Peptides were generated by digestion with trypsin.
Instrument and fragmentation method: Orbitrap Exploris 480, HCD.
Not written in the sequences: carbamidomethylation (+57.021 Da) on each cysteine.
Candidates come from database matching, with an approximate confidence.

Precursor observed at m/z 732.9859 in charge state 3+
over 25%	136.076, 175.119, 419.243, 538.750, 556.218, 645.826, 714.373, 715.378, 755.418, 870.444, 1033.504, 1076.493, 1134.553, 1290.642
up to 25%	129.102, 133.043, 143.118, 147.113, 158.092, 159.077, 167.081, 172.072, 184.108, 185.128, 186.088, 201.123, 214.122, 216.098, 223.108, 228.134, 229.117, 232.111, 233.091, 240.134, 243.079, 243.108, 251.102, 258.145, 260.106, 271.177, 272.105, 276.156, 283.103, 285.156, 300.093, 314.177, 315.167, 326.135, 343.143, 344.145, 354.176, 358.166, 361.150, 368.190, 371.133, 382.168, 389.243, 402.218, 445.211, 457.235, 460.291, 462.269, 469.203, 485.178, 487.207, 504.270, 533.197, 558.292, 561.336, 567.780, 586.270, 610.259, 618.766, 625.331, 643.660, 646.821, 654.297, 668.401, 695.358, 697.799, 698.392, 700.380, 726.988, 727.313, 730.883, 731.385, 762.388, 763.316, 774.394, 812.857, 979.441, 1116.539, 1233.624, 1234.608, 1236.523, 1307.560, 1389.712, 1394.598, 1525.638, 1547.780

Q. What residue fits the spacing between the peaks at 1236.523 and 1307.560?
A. The gap amounts to 71.037; the matching residue is alanine (A) at residue mass 71.037.

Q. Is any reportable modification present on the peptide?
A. The answer is no.

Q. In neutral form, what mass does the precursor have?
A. Computed: 2195.936 Da. Method: (m/z − 1.00728) × 3.

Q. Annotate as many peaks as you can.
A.
ion	m/z
y1	175.119
y4	462.269
y5	625.331
y6	762.388
y8	979.441
y9	1076.493
y9^2+	538.750
y10	1236.523
y10^2+	618.766
y11	1307.560
y12	1394.598
y12^2+	697.799
y13	1525.638
y13^2+	763.316
y14^2+	812.857
b2	260.106
y1-NH3	158.092
b2-NH3	243.079
b5-NH3	485.178
b6-NH3	556.218
a2	232.111
prec-H2O^3+	726.988
prec-NH3^3+	727.313
GAN internal	243.108
NAV internal	285.156
immonium C(cam)	133.043
immonium Y	136.076

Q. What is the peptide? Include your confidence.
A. QMGANAVMSACPGCHYSLSR
Confidence: secure

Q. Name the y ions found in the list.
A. y1, y4, y5, y6, y8, y9, y10, y11, y12, y13 and y14.

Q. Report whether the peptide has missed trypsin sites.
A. Missed cleavages: none.